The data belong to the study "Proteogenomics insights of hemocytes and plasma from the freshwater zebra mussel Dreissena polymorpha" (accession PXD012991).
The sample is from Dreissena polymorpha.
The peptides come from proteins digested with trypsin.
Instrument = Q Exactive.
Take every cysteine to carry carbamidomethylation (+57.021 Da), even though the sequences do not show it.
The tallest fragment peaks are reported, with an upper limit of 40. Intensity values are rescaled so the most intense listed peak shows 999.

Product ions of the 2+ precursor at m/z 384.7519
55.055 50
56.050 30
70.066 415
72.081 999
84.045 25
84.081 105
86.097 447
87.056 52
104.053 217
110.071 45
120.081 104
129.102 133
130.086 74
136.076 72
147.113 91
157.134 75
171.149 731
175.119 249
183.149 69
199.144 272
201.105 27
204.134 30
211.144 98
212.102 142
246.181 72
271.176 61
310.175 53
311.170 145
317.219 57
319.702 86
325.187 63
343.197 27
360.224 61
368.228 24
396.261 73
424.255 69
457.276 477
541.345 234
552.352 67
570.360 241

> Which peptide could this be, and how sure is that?
VVLPNVK (0.99)

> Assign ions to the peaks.
m/z 147.113: y1
m/z 246.181: y2
m/z 360.224: y3
m/z 457.276: y4
m/z 570.360: y5
m/z 199.144: b2
m/z 129.102: y1-H2O
m/z 130.086: y1-NH3
m/z 343.197: y3-NH3
m/z 171.149: a2
m/z 183.149: int(LP-CO)
m/z 211.144: int(LP)
m/z 212.102: int(PN)
m/z 311.170: int(PNV)
m/z 325.187: int(LPN)
m/z 424.255: int(VLPN)
m/z 70.066: imm P
m/z 72.081: imm V
m/z 84.081: imm K-NH3
m/z 86.097: imm L/I
m/z 87.056: imm N

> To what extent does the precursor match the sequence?
Error -1.7 ppm vs. calculated m/z 384.7525.